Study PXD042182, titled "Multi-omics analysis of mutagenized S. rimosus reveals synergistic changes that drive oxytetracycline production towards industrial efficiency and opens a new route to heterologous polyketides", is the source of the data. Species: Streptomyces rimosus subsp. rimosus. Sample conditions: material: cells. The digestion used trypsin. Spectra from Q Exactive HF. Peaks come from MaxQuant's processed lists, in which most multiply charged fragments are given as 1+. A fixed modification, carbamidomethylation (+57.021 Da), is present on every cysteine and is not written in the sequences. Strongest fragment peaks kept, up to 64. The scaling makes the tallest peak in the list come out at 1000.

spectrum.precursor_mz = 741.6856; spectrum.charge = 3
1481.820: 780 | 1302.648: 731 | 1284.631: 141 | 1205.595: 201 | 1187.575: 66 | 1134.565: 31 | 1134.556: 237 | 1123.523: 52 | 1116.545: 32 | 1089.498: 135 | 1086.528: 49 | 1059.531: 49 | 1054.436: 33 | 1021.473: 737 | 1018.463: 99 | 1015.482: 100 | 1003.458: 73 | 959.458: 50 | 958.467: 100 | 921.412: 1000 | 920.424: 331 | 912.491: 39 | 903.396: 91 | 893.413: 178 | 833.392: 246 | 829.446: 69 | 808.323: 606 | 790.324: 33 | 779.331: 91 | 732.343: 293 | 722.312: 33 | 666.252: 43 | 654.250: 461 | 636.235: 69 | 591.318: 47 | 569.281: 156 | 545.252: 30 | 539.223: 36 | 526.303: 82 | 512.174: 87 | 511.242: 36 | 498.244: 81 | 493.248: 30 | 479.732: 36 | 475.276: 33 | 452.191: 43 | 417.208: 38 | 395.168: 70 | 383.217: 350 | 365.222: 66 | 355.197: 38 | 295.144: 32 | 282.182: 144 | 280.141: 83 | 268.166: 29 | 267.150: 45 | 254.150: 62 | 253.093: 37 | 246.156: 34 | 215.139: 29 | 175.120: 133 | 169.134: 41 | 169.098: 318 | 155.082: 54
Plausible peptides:
* AAHDGSDPGLPALTSTYADHAR, 99%
Formula: C94H143N29O34
Precursor mass error: -0.1 ppm
Matched intensity: 78%
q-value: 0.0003
Protein: Linear gramicidin synthase subunit B (lgrB1, A0ABY3YSQ8)
Protein's organism: Streptomyces rimosus
Order not shown by the fragments: A1-H3, P8-G9
Annotated peaks: y1 at 175.120 | y2 at 246.156 | y3 at 383.217 | y4 at 498.244 | y5 at 569.281 | y6 at 732.343 | y7 at 833.392 | y8 at 920.424 | y9 at 1021.473 | y9^2+ at 511.242 | y10 at 1134.556 | y11 at 1205.595 | y12 at 1302.648 | b3 at 280.141 | b4 at 395.168 | b5 at 452.191 | b6 at 539.223 | b7 at 654.250 | b9 at 808.323 | b10 at 921.412 | b11 at 1018.463 | b12 at 1089.498 | b12^2+ at 545.252 | y9-H2O at 1003.458 | y10-H2O at 1116.545 | y11-H2O at 1187.575 | y12-H2O at 1284.631 | b7-H2O at 636.235 | b10-H2O at 903.396 | a10 at 893.413 | int(PG) at 155.082 | int(PA) at 169.098 | int(LT) at 215.139 | int(HD) at 253.093 | int(PGL) at 268.166 | int(LPA) at 282.182 | int(PGLP) at 365.222